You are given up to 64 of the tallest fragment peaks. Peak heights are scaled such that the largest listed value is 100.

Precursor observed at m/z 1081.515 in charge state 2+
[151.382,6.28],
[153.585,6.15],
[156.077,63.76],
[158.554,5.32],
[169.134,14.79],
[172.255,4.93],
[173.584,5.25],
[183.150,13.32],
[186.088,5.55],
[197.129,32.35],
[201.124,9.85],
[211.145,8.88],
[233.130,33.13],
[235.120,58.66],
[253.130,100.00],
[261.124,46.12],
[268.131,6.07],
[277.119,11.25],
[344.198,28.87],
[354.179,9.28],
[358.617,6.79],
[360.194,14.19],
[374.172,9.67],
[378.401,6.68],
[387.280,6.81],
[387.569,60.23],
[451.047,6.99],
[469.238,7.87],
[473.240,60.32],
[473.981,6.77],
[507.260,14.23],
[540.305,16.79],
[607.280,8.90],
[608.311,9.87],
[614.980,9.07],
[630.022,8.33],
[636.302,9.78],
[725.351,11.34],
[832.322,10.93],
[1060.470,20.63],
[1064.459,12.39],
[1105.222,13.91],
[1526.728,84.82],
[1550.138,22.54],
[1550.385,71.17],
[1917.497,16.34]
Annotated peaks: 156.08 [y1 +H]; 253.13 [y2 +P]; 354.18 [y3 +T]; 725.35 [y6 +EEI]; 1526.73 [y13]; 261.12 [b2 +YP]; 360.19 [b3 +V]; 507.26 [b4 +F]; 636.30 [b5 +E]; 235.12 [y2-H2O]; 233.13 [a2]; 608.31 [a5]; 344.20 [internal PVF]; 374.17 [internal FEP]; 473.24 [internal PVFE]; 540.31 [internal PISLE]
ID: YPVFEPISLEMMEEITPH 90%
Modifications: none
Calculated mass: 2161.0112 Da
Explained intensity: 57%
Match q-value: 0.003
Neutral mass: 2161.015 Da
Cleavage: one end was not made by the enzyme

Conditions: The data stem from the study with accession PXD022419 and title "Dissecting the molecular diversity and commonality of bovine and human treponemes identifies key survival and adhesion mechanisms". Proteins were subjected to digestion with trypsin. The instrument was Q Exactive.